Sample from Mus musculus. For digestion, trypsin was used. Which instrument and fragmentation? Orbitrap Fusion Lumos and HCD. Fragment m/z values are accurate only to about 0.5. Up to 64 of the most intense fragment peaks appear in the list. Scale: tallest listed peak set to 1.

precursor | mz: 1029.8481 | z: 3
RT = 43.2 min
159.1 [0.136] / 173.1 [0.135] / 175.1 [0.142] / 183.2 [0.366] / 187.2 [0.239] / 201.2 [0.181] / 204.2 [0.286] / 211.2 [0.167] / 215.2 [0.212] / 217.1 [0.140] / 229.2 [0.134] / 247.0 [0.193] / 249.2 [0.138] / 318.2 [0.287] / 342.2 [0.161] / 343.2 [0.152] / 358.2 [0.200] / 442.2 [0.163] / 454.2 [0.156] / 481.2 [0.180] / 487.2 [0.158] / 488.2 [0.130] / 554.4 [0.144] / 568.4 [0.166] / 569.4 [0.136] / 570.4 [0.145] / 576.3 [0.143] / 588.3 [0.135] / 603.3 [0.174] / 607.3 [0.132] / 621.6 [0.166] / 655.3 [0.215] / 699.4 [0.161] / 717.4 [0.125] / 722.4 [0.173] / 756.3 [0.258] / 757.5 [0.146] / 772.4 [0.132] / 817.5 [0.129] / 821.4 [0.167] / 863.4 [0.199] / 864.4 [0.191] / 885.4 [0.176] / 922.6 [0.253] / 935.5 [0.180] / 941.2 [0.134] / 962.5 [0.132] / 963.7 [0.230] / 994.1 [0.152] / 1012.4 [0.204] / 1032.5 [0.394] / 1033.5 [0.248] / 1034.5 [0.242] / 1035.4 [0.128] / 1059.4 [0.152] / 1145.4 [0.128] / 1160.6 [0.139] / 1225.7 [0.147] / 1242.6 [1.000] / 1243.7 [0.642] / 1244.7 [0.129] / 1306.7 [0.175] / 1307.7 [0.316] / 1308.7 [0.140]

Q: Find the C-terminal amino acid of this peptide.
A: It is lysine (K).

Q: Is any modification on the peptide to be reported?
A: No.

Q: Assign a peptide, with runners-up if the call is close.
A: TLCYIQVNVIDINDQIPIFETSNYGSK, probability 0.99

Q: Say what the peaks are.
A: 187.2 (a2), 215.2 (b2), 217.1 (y2-NH3), 318.2 (b3), 454.2 (y4), 481.2 (b4), 568.4 (y5), 576.3 (b5-H2O), 655.3 (y6), 722.4 (b6), 756.3 (y7), 757.5 (y7 isotope), 821.4 (b7), 885.4 (y8), 935.5 (b8), 1032.5 (y9), 1033.5 (y9 isotope), 1242.6 (y11), 1243.7 (y11 isotope)

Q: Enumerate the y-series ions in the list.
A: y4, y5, y6, y7, y8, y9 and y11.

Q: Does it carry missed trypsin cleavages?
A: No.

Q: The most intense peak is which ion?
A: That's y11 at m/z 1242.6, in other words the last 11 residues (PIFETSNYGSK), charge 1+.